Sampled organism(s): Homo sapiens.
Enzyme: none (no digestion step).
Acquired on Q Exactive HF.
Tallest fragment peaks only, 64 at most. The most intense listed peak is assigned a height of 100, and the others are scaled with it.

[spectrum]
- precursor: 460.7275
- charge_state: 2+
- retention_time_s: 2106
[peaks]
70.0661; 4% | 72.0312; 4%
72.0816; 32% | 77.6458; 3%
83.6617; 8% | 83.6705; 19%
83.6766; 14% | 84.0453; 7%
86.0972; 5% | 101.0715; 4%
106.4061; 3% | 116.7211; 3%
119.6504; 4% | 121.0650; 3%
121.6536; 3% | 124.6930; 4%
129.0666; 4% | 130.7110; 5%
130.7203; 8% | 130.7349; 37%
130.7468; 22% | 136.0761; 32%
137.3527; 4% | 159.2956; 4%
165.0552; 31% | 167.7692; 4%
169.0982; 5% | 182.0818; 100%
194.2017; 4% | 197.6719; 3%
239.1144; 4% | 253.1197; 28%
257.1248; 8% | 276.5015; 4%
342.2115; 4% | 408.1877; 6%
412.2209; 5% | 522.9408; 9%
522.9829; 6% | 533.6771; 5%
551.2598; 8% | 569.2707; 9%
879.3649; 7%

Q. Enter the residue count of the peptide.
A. The peptide is 9 residues long.

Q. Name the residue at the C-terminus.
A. Y (tyrosine).

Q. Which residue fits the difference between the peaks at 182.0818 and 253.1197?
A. For a gap of 71.0379, the match is alanine (A), with residue mass 71.0371.

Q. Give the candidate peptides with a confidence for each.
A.
1) QQPASGVAY [99%]

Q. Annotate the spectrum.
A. 70.0661 [imm. P]; 72.0816 [imm. V]; 84.0453 [imm. Q-NH3]; 101.0715 [a1]; 136.0761 [imm. Y]; 169.0982 [internal PA]; 182.0818 [y1]; 239.1144 [b2-H2O]; 253.1197 [y2]; 257.1248 [b2]; 408.1877 [b4-NH3]; 412.2209 [internal PASGV]; 551.2598 [b6-H2O]; 569.2707 [b6]

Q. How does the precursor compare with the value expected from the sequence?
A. The calculated m/z comes out at 460.7272, for an error of +0.5 ppm.

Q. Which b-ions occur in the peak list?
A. b2 and b6.

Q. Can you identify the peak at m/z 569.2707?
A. m/z 569.2707 is due to b6, that is, the first 6 residues (QQPASG), charge 1+.

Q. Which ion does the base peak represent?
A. The peak at m/z 182.0818 is y1: the last residue (Y), charge 1+.